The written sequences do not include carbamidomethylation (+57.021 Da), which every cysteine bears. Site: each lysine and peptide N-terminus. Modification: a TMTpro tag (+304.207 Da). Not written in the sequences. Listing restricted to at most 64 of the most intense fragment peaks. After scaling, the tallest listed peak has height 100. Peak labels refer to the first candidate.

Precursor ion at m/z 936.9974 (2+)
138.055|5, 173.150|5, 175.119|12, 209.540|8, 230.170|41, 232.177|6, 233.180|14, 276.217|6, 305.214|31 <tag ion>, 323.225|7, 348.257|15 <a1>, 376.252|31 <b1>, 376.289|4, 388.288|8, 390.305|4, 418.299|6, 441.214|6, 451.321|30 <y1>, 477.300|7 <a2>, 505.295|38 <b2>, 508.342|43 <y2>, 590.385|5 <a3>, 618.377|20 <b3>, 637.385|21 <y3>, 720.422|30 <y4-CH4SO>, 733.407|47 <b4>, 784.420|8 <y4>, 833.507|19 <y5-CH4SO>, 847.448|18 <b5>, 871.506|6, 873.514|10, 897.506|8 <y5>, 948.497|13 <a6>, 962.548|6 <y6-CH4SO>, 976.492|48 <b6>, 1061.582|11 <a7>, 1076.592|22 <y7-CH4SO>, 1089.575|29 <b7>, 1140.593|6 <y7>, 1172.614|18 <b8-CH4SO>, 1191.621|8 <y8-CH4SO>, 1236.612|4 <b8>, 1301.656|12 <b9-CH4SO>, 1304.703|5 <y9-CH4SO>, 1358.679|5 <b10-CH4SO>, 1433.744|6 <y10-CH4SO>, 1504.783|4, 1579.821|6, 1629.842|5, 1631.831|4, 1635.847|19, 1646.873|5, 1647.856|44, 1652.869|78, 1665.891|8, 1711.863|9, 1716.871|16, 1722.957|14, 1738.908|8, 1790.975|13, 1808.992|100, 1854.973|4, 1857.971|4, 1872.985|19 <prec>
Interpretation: AELDNELM(ox)EGK (0.99)
PTMs: oxidation on M8 | Molecular formula: C67[13C]14H135N15[15N]4O28S | Theoretical neutral mass: 1871.9796 Da | Explained intensity: 54% | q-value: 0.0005 | Protein match: Serine/threonine-protein kinase PRP4 homolog (PRP4K, Q13523) | Protein positions: 118-128 | Observed mass: 1871.980 Da

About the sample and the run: In terms of species, the sample is from Homo sapiens. The proteins were cleaved with trypsin. Recorded on Q Exactive HF-X. The software merged each recognised isotope cluster into one peak at charge 1.